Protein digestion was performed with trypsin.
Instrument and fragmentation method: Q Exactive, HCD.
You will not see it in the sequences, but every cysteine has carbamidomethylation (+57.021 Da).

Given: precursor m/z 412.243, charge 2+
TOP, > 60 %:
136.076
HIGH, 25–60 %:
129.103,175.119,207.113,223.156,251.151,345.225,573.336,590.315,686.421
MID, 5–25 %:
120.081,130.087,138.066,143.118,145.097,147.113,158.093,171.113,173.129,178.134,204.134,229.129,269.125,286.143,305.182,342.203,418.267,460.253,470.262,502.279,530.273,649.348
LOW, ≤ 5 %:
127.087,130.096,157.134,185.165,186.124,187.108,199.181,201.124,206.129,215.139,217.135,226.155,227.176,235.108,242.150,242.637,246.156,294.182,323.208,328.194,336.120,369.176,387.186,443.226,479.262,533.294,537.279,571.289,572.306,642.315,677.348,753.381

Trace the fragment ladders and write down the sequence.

The uncharged mass of the precursor at m/z 412.243 (2+) is 822.471 Da.

y series, C-terminal end first, starting from the mass of water plus a proton (19.018):
y1 175.119: +156.101 = R
y2 246.156: +71.037 = A
y3 345.225: +99.069 = V
y4 460.253: +115.028 = D
y5 573.336: +113.083 = L/I
y6 686.421: +113.085 = L/I
Remainder from the last y ion to MH+: 137.06 = H

Reading the b ions from the N-terminus, with a proton (1.007) as the start:
b2 251.151: +250.144 = perhaps H + L/I (order unknown)
b4 479.262: +228.111 = perhaps D + L/I, or E + V, or M + P (order unknown)
The gap from the last b ion to the whole peptide (MH+, less water) is 326.21, which corresponds to a gap that this step does not resolve

The peptide matched here is HLIDVAR; its mass is calculated as 822.471 Da. Caveat: nothing in these steps tells L from I.

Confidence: 99%
Annotated peaks: [(223.156, "a2"), (573.336, "y5"), (345.225, "y3"), (251.151, "b2"), (175.119, "y1"), (686.421, "y6"), (158.093, "y1-NH3"), (460.253, "y4"), (229.129, "y2-NH3"), (286.143, "internal-DVA"), (342.203, "internal-LID"), (246.156, "y2"), (443.226, "y4-NH3"), (479.262, "b4")]